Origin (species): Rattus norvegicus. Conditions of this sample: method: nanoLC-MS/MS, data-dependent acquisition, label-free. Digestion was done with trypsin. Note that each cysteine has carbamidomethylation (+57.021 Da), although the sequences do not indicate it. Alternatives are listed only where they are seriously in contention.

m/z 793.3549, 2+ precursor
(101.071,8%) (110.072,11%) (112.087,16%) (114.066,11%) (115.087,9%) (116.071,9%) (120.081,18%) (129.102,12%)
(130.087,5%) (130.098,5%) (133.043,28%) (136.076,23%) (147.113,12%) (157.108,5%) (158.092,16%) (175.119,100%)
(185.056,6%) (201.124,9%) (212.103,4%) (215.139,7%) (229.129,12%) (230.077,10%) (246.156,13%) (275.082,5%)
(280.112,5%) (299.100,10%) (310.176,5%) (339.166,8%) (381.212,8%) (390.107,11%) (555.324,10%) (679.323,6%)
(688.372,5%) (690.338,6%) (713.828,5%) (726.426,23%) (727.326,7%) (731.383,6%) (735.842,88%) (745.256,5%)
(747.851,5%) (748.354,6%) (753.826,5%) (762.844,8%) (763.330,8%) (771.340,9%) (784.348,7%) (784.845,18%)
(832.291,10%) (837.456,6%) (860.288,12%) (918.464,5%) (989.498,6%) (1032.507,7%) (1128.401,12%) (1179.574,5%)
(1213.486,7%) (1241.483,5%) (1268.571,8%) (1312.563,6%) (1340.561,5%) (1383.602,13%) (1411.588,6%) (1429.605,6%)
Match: DNCFATEGPNLVAR and a sodium ion in place of a proton (+21.982 Da), position not fixed by the fragments 0.90
From protein: Albumin (Alb, P02770)
Protein's organism: Rattus norvegicus
Measured neutral mass: 1584.695 Da
Marked peaks: 175.119 y1, 246.156 y2, 726.426 y7, 735.842 y13²⁺, 230.077 b2, 390.107 b3, 860.288 b7, 1128.401 b10, 1241.483 b11, 1340.561 b12, 1411.588 b13, 157.108 y1-H2O, 158.092 y1-NH3, 229.129 y2-NH3, 555.324 y5-NH3, 1032.507 y10-NH3, 1179.574 y11-NH3, 727.326 y13-NH3²⁺, 832.291 a7, 1213.486 a11, 1312.563 a12, 1383.602 a13, 784.348 p-H2O²⁺, 784.845 p-NH3²⁺, 212.103 PN internal, 275.082 NC internal, 112.087 Imm-R-NH3, 120.081 Imm-F, 133.043 Imm-C(cam)